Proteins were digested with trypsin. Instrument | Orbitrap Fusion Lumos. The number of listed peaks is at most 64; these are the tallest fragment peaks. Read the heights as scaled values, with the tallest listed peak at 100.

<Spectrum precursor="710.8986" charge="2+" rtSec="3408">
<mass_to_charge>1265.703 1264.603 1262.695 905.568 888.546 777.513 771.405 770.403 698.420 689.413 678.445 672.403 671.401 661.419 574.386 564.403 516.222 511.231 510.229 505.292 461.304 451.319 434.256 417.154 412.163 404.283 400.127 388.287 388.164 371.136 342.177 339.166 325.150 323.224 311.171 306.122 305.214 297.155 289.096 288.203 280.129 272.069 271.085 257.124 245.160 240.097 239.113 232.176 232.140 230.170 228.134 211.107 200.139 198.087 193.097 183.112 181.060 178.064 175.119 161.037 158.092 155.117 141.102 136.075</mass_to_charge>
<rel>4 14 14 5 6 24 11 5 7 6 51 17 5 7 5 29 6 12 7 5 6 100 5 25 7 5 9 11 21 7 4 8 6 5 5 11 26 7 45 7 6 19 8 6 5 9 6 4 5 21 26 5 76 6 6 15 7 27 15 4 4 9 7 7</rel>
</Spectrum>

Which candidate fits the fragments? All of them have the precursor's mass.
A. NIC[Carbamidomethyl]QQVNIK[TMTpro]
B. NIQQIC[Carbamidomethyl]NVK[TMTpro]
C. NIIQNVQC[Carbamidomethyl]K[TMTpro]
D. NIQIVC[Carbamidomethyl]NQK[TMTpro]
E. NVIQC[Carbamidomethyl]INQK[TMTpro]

Option: A; peptide: NIC[Carbamidomethyl]QQVNIK[TMTpro]. Tally of matched b and y ions: 8 for A, 2 for B, 2 for C, 2 for D and 1 for E.

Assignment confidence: 99%
Peak annotations: {"451.319": "y1", "564.403": "y2", "678.445": "y3", "777.513": "y4", "905.568": "y5", "228.134": "b2", "388.164": "b3", "516.222": "b4", "661.419": "y3-NH3", "888.546": "y5-NH3", "211.107": "b2-NH3", "371.136": "b3-NH3", "200.139": "a2", "257.124": "internal QQ", "289.096": "internal C[Carbamidomethyl]Q", "342.177": "internal QVN", "417.154": "internal C[Carbamidomethyl]QQ", "305.214": "tag ion"}